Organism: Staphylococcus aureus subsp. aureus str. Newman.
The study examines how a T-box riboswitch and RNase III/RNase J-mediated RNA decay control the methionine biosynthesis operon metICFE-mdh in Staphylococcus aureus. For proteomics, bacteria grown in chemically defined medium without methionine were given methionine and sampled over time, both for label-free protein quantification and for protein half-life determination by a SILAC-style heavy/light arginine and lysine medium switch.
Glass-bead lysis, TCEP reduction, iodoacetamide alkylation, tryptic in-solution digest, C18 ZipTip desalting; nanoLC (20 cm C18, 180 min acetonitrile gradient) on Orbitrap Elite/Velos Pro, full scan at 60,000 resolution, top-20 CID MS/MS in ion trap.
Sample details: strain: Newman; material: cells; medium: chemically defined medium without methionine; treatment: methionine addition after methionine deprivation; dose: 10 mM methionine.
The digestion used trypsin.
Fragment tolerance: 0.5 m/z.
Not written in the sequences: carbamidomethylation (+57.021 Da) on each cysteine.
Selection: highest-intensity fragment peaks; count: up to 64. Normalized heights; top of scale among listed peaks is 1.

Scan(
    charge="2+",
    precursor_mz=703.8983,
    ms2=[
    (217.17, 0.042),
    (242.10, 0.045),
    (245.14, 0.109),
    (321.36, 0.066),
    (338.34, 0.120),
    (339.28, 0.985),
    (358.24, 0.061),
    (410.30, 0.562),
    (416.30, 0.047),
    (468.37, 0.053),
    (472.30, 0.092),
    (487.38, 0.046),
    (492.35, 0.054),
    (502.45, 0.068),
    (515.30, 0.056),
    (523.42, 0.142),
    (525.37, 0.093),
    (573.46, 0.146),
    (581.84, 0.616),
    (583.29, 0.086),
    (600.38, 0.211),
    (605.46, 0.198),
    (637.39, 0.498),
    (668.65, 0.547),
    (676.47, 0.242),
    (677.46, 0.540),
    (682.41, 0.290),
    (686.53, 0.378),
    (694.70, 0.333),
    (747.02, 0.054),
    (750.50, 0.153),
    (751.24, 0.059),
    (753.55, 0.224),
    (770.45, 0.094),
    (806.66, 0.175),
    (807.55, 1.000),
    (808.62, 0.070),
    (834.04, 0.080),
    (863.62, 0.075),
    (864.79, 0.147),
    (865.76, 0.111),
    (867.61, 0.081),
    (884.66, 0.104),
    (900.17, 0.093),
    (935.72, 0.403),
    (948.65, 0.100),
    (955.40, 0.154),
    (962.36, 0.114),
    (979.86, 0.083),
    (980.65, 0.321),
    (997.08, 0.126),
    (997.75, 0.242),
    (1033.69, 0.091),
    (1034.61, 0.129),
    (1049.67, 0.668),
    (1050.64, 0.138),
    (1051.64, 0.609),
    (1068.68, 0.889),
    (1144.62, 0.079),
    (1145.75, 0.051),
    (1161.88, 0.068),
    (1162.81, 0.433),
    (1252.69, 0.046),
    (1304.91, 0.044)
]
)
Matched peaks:
242.10  y2
339.28  y3
410.30  y4
523.42  y5
637.39  y6
750.50  y7
807.55  y8
935.72  y9
468.37  y9^2
1049.67  y10
525.37  y10^2
1162.81  y11
581.84  y11^2
245.14  b2
358.24  b3
472.30  b4
600.38  b5
770.45  b7
884.66  b8
997.75  b9
1068.68  b10
1252.69  b12
321.36  y3-H2O
1144.62  y11-H2O
583.29  b5-NH3
753.55  b7-NH3
1051.64  b10-NH3
217.17  a2
694.70  prec-H2O^2
808.62  y8+i
Top candidate: LMLNQGINLAPSK[+8.0142] [very strong, 99%]
Mods: a heavy SILAC label on K13; Chemical formula: C55[13C]6H107N15[15N]2O18S; Calculated mass: 1405.7843 Da; Mass error: -1.6 ppm; Explained intensity: 64%; Bonds covered: 11 of 12; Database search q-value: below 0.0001; Source protein: Glutamate-1-semialdehyde 2,1-aminomutase 2 (hemL2, A6QI46); Location: 387-399; Species: Staphylococcus aureus